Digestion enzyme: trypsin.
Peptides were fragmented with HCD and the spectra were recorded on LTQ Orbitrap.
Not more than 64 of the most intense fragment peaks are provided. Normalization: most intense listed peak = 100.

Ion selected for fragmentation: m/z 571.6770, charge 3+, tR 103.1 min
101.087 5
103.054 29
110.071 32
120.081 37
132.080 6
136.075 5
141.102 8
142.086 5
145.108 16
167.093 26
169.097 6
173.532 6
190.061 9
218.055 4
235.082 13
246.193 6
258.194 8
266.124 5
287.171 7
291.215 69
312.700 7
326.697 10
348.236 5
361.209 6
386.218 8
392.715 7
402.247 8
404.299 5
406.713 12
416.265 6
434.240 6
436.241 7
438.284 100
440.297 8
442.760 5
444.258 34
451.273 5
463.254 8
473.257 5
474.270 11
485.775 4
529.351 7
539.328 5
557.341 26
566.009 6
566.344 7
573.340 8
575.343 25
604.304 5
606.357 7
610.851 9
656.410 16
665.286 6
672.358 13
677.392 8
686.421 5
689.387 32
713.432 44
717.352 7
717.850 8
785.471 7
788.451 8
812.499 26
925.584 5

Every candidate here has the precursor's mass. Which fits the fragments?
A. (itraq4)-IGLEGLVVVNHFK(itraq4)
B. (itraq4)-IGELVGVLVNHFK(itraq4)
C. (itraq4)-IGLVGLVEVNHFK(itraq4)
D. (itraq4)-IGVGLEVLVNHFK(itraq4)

Choice B, (itraq4)-IGELVGVLVNHFK(itraq4).

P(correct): 0.99
Fragment assignments: immonium H 110.071, immonium F 120.081, tag ion 145.108, b1+ 258.194, y1+ 291.215, y5-NH3++ 386.218, a3+ 416.265, y2+ 438.284, y6-NH3++ 442.760, b3+ 444.258, y6++ 451.273, a4+ 529.351, b4-H2O+ 539.328, b4+ 557.341, p-NH3+++ 566.009, p-NH3+++ M+1 566.344, y3+ 575.343, b5+ 656.410, y4-NH3+ 672.358, y4+ 689.387, b6+ 713.432, y5+ 788.451, b7+ 812.499, b8+ 925.584